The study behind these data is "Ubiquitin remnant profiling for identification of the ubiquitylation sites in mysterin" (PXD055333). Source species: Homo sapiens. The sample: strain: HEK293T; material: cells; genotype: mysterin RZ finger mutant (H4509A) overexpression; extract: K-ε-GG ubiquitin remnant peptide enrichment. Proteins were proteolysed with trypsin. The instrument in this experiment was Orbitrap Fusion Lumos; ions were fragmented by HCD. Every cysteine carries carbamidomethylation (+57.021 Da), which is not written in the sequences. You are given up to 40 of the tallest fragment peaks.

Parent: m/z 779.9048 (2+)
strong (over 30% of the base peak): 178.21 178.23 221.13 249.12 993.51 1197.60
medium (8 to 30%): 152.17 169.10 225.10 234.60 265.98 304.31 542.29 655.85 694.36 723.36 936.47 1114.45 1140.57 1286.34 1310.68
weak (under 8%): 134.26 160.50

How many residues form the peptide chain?
Peptide length = 12 residues.

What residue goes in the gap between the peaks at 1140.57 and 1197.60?
The gap comes to 57.03. The residue that fits is glycine (G), residue mass 57.02.

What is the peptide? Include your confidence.
TFLGFGK[+114.0429]QYVER (99%)

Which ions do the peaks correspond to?
y9 = 1197.60; a2 = 221.13; b8 = 993.51; b2 = 249.12; y10 = 1310.68; y5 = 694.36; y8 = 1140.57; y6 = 936.47; y10++ = 655.85

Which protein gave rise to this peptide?
Ubiquitin carboxyl-terminal hydrolase 5 (USP5, P45974), residues 49 to 60.

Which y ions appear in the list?
y5, y6, y8, y9 and y10.

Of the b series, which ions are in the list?
b2 and b8.

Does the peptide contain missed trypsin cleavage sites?
No site was missed.